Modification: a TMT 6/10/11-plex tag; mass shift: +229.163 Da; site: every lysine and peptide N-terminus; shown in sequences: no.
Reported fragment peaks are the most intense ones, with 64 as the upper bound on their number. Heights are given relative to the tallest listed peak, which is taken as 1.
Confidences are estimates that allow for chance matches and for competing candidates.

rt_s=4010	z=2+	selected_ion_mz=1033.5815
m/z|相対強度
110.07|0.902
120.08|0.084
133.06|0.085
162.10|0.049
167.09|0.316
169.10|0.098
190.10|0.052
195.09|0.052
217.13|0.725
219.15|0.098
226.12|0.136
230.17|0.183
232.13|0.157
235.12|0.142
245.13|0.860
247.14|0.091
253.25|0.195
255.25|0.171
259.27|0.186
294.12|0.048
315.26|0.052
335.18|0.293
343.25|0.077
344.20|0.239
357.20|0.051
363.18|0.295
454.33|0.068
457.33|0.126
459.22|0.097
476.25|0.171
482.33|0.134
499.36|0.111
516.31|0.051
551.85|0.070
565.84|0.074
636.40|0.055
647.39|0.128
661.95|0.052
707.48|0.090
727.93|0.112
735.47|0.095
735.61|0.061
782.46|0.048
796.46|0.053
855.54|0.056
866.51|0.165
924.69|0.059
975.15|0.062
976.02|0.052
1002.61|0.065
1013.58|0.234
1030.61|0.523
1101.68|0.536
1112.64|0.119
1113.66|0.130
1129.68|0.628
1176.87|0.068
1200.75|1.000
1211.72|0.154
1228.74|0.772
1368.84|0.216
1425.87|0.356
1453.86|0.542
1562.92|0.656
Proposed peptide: LRPGVMFVVPAGHPFVN - confident
Modified residues: only the fixed ones
Error: -0.7 ppm
Bond coverage: 9 of 16
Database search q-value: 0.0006
Protein: p54 protein (p54, O49927)
Protein positions: 388-404
Order not shown by the fragments: P3-F7, P10-G12, P14-F15
Peak labels: {"immonium H": 110.07, "immonium F": 120.08, "y1": 133.06, "internal PAG": 226.12, "cleaved tag": 230.17, "y2": 232.13, "a1": 315.26, "b1": 343.25, "internal PFV": 344.20, "internal PAGH": 363.18, "y4-NH3": 459.22, "y4": 476.25, "b2-NH3": 482.33, "b2": 499.36, "b4-NH3": 636.40, "b5-NH3": 735.47, "b6-NH3": 866.51, "a7": 1002.61, "b7-NH3": 1013.58, "b7": 1030.61, "a8": 1101.68, "b8-NH3": 1112.64, "b8": 1129.68, "a9": 1200.75, "b9-NH3": 1211.72, "b9": 1228.74, "a12": 1425.87, "b12": 1453.86}

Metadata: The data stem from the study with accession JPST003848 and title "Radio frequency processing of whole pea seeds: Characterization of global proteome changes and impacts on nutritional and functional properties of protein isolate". The analysed material came from Lathyrus oleraceus subsp. oleraceus. Sample conditions: material: seed protein isolate. Protease for the digest: trypsin. The mass spectrometer used for acquisition was Q Exactive.